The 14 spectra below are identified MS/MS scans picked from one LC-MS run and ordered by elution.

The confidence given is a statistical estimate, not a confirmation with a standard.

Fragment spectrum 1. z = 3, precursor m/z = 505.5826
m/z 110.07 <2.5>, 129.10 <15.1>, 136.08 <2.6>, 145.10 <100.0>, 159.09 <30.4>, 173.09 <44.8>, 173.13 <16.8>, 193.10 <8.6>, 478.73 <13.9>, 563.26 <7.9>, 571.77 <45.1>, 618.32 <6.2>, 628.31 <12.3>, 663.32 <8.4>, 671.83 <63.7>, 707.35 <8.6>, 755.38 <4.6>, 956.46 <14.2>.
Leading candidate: TASLWSNHAERDK - very high
Theoretical neutral mass: 1513.7274 Da | Observed mass: 1513.726 Da
Peak assignments: 145.10 [a2], 671.83 [y11^2], 571.77 [y9^2], 173.09 [b2], 159.09 [imm W], 129.10 [y1-H2O], 956.46 [y8], 478.73 [y8^2], 628.31 [y10^2], 707.35 [y12^2], 663.32 [y11-NH3^2], 563.26 [y9-NH3^2], 618.32 [y5], 755.38 [y6], 110.07 [imm H]

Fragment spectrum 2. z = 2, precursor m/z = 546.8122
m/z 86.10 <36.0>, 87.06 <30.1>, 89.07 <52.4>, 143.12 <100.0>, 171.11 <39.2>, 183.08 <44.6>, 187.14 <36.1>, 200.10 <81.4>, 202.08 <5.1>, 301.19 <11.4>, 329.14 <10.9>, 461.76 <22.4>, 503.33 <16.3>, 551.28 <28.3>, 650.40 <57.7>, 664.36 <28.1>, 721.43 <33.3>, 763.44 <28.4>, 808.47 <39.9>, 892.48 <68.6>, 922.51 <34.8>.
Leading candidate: GLNSAFTVRK - very high
Theoretical neutral mass: 1091.6087 Da | Observed mass: 1091.610 Da
Peak assignments: 143.12 [a2], 650.40 [y5], 808.47 [y7], 171.11 [b2], 86.10 [imm L/I], 922.51 [y8], 721.43 [y6], 87.06 [imm N], 461.76 [y8^2], 503.33 [y4], 202.08 [internal-NS]

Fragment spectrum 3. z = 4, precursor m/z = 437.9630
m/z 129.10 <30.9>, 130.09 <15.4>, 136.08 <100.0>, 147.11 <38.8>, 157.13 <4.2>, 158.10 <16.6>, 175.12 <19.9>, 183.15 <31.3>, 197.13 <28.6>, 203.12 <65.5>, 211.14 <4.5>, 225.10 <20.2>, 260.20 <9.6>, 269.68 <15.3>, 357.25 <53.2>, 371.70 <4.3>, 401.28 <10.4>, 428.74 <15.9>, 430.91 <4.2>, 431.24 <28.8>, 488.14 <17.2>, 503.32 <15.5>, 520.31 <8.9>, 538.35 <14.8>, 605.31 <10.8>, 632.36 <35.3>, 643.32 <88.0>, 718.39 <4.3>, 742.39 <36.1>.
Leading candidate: SHKIEFPC(cam)DDYPIK - high
Theoretical neutral mass: 1747.8240 Da | Observed mass: 1747.823 Da
Peak assignments: 136.08 [imm Y], 357.25 [y3], 147.11 [y1], 742.39 [b6], 129.10 [y1-H2O], 225.10 [b2], 488.14 [internal-PC(cam)DD], 130.09 [y1-NH3], 260.20 [y2], 520.31 [y4], 371.70 [b6^2]

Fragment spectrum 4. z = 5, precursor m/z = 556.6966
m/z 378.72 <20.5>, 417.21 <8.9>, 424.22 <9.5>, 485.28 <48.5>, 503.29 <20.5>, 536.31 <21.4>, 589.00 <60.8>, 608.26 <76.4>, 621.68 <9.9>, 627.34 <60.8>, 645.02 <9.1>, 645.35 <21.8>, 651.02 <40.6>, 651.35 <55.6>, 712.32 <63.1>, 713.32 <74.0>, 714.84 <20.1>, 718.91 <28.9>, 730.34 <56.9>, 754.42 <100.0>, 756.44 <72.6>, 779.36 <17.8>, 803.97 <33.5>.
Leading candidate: APTFPESVADGTVATWHKKPGEAVKR - high
Theoretical neutral mass: 2778.4453 Da | Observed mass: 2778.447 Da
Peak assignments: 754.42 [y13^2], 756.44 [y7], 712.32 [b7-H2O], 627.34 [y17^3], 589.00 [y16^3], 730.34 [b7], 651.35 [y18^3 isotope], 651.02 [y18^3], 803.97 [y14^2], 718.91 [y12^2], 536.31 [y14^3], 503.29 [y13^3], 378.72 [y7^2], 417.21 [b4]

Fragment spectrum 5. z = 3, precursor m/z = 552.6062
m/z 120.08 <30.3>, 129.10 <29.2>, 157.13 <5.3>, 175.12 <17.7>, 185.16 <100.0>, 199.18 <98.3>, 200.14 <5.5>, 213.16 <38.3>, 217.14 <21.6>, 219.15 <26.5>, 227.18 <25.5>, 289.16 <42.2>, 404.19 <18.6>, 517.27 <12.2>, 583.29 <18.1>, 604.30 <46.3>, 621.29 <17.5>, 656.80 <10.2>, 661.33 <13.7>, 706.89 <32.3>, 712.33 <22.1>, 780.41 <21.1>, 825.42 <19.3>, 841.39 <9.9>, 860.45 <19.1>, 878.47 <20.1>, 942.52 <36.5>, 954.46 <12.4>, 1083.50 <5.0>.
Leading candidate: VIMASAEELEAHAER - very high
Theoretical neutral mass: 1654.7985 Da | Observed mass: 1654.797 Da
Peak assignments: 185.16 [a2], 213.16 [b2], 712.33 [y6], 825.42 [y7], 583.29 [y5], 175.12 [y1], 621.29 [y11^2], 954.46 [y8], 656.80 [y12^2], 1083.50 [y9]

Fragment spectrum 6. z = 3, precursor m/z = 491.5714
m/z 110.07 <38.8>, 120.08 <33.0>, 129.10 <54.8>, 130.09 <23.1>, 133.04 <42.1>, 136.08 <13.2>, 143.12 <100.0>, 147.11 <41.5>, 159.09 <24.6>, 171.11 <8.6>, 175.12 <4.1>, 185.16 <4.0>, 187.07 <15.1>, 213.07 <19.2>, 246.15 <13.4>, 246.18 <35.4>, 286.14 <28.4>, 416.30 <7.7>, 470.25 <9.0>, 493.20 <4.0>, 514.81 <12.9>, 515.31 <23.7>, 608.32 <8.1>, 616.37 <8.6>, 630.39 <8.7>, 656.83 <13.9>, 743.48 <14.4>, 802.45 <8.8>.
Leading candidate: C(cam)PFEHWQLEVK - very high
Theoretical neutral mass: 1471.6918 Da | Observed mass: 1471.692 Da
Peak assignments: 129.10 [y1-H2O], 133.04 [a1], 147.11 [y1], 110.07 [imm H], 246.18 [y2], 120.08 [imm F], 159.09 [imm W], 130.09 [y1-NH3], 656.83 [y10^2], 470.25 [y7^2], 802.45 [y6], 616.37 [y5], 608.32 [y9^2], 493.20 [b7^2]

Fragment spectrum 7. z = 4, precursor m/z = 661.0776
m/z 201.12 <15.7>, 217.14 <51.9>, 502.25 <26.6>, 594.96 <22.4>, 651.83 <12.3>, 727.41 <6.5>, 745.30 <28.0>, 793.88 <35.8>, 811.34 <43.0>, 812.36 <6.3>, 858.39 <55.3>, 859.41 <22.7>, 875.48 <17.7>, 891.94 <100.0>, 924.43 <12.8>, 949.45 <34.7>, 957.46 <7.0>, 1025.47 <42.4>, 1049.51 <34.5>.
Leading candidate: LMDALSLDPVEEASEDKAPKPEEK - high
Theoretical neutral mass: 2640.2840 Da | Observed mass: 2640.281 Da
Peak assignments: 891.94 [y16^2], 217.14 [a2], 793.88 [y14^2], 949.45 [y17^2], 1049.51 [y19^2], 502.25 [y4], 594.96 [y16^3], 201.12 [internal-LS]

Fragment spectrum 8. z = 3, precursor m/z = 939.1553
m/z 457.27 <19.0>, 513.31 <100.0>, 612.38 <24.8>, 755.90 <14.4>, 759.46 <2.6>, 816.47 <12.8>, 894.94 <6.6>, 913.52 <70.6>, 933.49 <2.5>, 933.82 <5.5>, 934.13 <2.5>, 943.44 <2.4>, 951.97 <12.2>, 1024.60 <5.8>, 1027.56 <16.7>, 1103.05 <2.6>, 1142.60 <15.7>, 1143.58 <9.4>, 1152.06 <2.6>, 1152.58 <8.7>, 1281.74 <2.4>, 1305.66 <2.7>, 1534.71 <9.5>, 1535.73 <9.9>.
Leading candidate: KRAELLNAQSGINDYDNPGFVPLQR - high
Theoretical neutral mass: 2814.4413 Da | Observed mass: 2814.444 Da
Peak assignments: 513.31 [y4], 913.52 [y8], 612.38 [y5], 457.27 [y8^2], 1027.56 [y9], 1142.60 [y10], 755.90 [b14^2], 816.47 [y7], 951.97 [b17^2], 1534.71 [y13], 1143.58 [b21-NH3^2], 894.94 [b16^2], 1024.60 [b9], 933.82 [precursor-NH3^3 isotope], 1305.66 [y11], 1152.06 [b21^2], 759.46 [y6], 933.49 [precursor-NH3^3], 1281.74 [b12], 943.44 [b17-NH3^2]

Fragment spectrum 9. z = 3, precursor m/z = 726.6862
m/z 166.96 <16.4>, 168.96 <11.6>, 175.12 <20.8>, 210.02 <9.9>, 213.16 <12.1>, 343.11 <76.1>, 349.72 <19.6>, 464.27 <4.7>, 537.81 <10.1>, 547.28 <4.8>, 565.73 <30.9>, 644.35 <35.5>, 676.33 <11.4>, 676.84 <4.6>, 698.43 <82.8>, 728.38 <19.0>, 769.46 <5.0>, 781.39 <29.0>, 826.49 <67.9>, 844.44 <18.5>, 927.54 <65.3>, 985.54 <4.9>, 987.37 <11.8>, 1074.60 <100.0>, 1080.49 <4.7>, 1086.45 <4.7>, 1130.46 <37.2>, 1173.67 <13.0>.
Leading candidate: QAC(cam)MGWEAAVFTGAPQLGKR - high
Theoretical neutral mass: 2177.0510 Da | Observed mass: 2177.037 Da
Peak assignments: 1074.60 [y10], 698.43 [y6], 343.11 [b3-NH3], 826.49 [y8], 927.54 [y9], 175.12 [y1], 349.72 [y6^2], 844.44 [y16^2], 1173.67 [y11], 987.37 [b9-H2O], 537.81 [y10^2], 769.46 [y7], 1086.45 [b10-H2O], 464.27 [y9^2]

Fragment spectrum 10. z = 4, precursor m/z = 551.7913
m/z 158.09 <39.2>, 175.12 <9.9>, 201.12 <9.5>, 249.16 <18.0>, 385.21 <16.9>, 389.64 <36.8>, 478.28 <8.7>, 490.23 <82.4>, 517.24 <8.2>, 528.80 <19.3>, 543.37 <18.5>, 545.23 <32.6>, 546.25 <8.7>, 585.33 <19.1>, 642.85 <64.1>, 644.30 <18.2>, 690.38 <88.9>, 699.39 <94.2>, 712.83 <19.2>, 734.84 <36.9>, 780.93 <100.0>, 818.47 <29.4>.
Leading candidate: LGVDC(cam)VYLDITHKPADFIK - very high
Theoretical neutral mass: 2203.1347 Da | Observed mass: 2203.136 Da
Peak assignments: 780.93 [y13^2], 699.39 [y12^2], 690.38 [y6], 642.85 [y11^2], 545.23 [b5], 818.47 [y7], 528.80 [y9^2], 585.33 [y10^2], 644.30 [b6], 385.21 [b4], 478.28 [y8^2], 517.24 [a5]

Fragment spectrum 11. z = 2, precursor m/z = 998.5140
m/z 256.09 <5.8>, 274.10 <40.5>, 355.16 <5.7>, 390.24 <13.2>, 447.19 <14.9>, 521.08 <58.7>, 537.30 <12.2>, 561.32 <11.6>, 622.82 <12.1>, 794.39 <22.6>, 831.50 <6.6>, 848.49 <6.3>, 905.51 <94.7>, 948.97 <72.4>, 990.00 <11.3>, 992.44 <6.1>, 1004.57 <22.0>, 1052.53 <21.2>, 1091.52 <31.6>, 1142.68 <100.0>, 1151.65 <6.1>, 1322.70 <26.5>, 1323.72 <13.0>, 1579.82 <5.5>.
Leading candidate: VPGYEQGNFVGPTLFSGVK - very high
Theoretical neutral mass: 1995.0102 Da | Observed mass: 1995.013 Da
Peak assignments: 905.51 [y9], 948.97 [y18^2], 1091.52 [b10], 1322.70 [y13], 1004.57 [y10], 447.19 [internal-PGYE], 390.24 [y4], 537.30 [y5], 990.00 [precursor-NH3^2], 848.49 [y8], 992.44 [b9], 1151.65 [y11], 1579.82 [y15]

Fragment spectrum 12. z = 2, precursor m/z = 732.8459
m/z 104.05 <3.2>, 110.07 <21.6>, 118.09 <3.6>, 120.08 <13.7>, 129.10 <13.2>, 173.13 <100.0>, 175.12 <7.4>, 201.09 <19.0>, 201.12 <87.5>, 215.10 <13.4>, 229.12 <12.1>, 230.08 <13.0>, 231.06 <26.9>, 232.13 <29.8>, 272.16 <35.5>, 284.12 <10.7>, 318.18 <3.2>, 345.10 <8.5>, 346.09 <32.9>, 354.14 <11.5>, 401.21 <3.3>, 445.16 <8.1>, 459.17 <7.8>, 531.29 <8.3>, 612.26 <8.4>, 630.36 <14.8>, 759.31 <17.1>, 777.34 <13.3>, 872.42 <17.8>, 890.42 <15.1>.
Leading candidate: SLAEGDGFLLDDNV - very high
Theoretical neutral mass: 1463.6780 Da | Observed mass: 1463.677 Da
Peak assignments: 173.13 [a2], 201.12 [b2], 272.16 [b3], 232.13 [y2], 231.06 [internal-DD], 201.09 [internal-AE], 872.42 [b9-H2O], 890.42 [b9], 120.08 [imm F], 215.10 [y2-NH3], 777.34 [b8], 230.08 [internal-DN], 229.12 [internal-LD], 345.10 [internal-DDN], 612.26 [b7-H2O], 445.16 [y4-NH3], 118.09 [y1], 401.21 [b4]

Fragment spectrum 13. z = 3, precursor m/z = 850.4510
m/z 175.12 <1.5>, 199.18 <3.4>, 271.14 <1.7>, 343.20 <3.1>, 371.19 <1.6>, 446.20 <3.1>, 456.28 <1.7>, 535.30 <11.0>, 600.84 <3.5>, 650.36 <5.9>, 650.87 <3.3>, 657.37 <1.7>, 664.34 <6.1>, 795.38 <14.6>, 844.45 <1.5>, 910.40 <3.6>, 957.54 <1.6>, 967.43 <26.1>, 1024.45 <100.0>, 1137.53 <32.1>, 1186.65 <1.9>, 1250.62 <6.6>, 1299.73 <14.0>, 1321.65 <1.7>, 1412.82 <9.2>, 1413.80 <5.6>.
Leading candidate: IKDVPYGQLTLALIGGDMEAAFAR - high
Theoretical neutral mass: 2548.3359 Da | Observed mass: 2548.331 Da
Peak assignments: 1024.45 [y10], 1137.53 [y11], 967.43 [y9], 795.38 [y7], 1299.73 [b12], 535.30 [y5], 1412.82 [b13], 1250.62 [y12], 664.34 [y6], 650.36 [b12^2], 910.40 [y8], 343.20 [internal-KDV], 446.20 [internal-PYGQ], 456.28 [b4], 1321.65 [y13], 175.12 [y1], 844.45 [precursor-H2O^3]

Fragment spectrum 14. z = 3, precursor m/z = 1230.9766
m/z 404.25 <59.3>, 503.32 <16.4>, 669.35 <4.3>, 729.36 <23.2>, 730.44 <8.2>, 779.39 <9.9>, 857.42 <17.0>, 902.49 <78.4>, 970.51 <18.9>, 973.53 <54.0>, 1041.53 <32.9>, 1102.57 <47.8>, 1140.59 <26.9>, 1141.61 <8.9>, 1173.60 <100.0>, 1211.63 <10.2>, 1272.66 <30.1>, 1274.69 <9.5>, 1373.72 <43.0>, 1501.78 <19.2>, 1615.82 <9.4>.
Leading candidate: MAALEGGVGALAVASGMAAITYAIQTVAEAGDNIVSVAK - high
Theoretical neutral mass: 3689.9008 Da | Observed mass: 3689.908 Da
Peak assignments: 1173.60 [y12], 902.49 [y9], 404.25 [y4], 973.53 [y10], 1102.57 [y11], 1373.72 [y14], 1041.53 [b12], 1272.66 [y13], 1140.59 [b13], 729.36 [b8], 1501.78 [y15], 970.51 [b11], 857.42 [b10], 503.32 [y5], 1211.63 [b14], 730.44 [y7]

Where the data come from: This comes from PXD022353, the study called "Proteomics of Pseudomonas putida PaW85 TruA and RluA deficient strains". Sample: Pseudomonas putida KT2440. Recorded for this sample: strain: PaW85 (KT2440 isogenic); material: whole cells; genotype: wild type; medium: M9 glucose + casamino acids; time: mid-log phase. Digestion enzyme: trypsin. These spectra were measured on LTQ Orbitrap XL.